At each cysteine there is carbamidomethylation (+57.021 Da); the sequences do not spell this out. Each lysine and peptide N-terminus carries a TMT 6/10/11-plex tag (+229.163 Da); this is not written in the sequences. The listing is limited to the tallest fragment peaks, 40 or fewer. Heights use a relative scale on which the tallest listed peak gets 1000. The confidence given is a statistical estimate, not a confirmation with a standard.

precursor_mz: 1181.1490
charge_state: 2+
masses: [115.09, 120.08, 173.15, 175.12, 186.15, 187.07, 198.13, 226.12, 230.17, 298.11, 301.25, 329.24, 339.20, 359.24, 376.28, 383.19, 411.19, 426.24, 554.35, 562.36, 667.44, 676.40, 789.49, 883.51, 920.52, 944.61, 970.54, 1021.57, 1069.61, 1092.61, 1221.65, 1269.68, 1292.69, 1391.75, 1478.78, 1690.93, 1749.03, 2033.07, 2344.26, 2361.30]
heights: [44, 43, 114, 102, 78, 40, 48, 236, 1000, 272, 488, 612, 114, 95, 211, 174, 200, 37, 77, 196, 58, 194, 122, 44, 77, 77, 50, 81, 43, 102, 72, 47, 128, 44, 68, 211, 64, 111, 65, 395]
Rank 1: VPQLSESVAEATMLNWK, firm
Modified residues: only the fixed ones | Calculated mass: 2360.2816 Da | Error: +0.8 ppm | Share of listed intensity explained: 75% | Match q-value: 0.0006 | From protein: Dihydrolipoyllysine-residue succinyltransferase component of 2-oxoglutarate dehydrogenase complex (sucB, P52993) | Precursor neutral mass: 2360.283 Da | Order not fixed by the main ion series: P2-Q3, S5-E6
Marked peaks:
  198.13 internal PQ-CO
  226.12 internal PQ
  230.17 whole tag
  301.25 a1
  329.24 b1
  339.20 internal PQL
  376.28 y1
  426.24 internal PQLS
  554.35 b3
  562.36 y2
  667.44 b4
  676.40 y3
  789.49 y4
  883.51 b6
  920.52 y5
  970.54 b7
  1021.57 y6
  1069.61 b8
  1092.61 y7
  1221.65 y8
  1269.68 b10
  1292.69 y9
  1391.75 y10
  1478.78 y11
  2033.07 y16
  2361.30 parent

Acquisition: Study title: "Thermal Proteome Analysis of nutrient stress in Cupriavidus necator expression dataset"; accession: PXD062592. The sample was taken from Cupriavidus necator H16. Enzymatic digestion was performed using trypsin. MS instrument: Q Exactive. Fragment peaks have been charge-reduced to 1+ wherever their charge could be determined.